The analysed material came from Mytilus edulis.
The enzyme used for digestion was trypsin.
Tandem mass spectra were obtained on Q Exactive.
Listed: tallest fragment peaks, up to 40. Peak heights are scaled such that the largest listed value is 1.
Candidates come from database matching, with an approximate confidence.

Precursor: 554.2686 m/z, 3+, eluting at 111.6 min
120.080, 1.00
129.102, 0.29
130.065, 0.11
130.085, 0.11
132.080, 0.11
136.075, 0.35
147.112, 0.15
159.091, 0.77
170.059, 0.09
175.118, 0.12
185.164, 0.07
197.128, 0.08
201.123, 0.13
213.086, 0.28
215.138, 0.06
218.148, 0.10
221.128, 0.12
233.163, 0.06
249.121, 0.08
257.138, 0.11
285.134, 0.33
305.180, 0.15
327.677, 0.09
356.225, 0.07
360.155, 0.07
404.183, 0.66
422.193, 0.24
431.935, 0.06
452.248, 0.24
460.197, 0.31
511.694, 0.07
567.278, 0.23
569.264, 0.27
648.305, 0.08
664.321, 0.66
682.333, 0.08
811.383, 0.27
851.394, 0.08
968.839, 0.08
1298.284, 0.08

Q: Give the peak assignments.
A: [(147.112, "y1"), (218.148, "y2"), (305.180, "y3"), (452.248, "y4"), (567.278, "y5"), (664.321, "y6"), (285.134, "b2"), (422.193, "b3"), (569.264, "b4"), (682.333, "b5"), (811.383, "b6"), (129.102, "y1-H2O"), (130.085, "y1-NH3"), (201.123, "y2-NH3"), (404.183, "b3-H2O"), (257.138, "a2"), (213.086, "int. PD"), (360.155, "int. PDF"), (120.080, "immonium F"), (159.091, "immonium W")]

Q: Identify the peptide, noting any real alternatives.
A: HFHFLEWPDFSAK [99%]

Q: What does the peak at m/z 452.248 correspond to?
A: Assignment for m/z 452.248: y4, i.e. the last 4 residues (FSAK), charge 1+.